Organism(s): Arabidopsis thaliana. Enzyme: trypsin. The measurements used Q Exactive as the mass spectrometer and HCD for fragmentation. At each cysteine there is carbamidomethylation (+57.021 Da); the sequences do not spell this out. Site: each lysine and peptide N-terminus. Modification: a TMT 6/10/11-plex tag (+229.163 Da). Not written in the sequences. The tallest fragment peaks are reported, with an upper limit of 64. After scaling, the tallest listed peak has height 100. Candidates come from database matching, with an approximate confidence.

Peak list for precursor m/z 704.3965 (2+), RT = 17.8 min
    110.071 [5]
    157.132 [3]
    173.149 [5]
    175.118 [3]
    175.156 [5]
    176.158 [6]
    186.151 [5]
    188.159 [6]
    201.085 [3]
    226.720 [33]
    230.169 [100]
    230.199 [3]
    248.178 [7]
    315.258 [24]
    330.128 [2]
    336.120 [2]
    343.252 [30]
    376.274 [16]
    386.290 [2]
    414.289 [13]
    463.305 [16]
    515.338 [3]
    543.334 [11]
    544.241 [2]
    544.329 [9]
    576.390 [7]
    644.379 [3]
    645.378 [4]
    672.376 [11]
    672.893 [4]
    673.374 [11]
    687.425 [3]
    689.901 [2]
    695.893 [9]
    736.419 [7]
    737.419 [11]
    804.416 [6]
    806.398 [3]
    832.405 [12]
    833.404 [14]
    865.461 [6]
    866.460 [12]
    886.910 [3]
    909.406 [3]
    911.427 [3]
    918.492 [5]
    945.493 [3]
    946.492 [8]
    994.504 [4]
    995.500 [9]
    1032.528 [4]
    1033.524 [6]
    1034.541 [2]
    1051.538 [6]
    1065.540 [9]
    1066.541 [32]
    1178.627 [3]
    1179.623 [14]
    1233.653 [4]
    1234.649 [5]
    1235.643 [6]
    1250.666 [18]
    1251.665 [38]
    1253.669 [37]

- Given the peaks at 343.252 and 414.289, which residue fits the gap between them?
  The separation is 71.037, consistent with alanine (A) at residue mass 71.037.

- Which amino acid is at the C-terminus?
  Lysine, K.

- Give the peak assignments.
  376.27: y1 | 463.31: y2 | 576.39: y3 | 736.42: y4 | 865.46: y5 | 994.50: y6 | 1065.54: y7 | 343.25: b1 | 414.29: b2 | 543.33: b3 | 672.38: b4 | 832.41: b5 | 945.49: b6 | 1032.53: b7 | 315.26: a1 | 515.34: a3 | 644.38: a4 | 804.42: a5 | 330.13: int(AEE) | 230.17: tag ion

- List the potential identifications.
  IAEECLSK
ID confidence: 99%

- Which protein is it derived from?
  Leucine--tRNA ligase, cytoplasmic (At1g09620, F4I116), residues 545 to 552 (not unique: other genes encoding it, 4).

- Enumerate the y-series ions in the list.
  y1, y2, y3, y4, y5, y6 and y7.

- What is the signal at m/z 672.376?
  The identity of the m/z 672.376 peak is b4: the first 4 residues (IAEE), charge 1+.

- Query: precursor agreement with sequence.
  By calculation the m/z is 704.3995, which means an error of -4.3 ppm.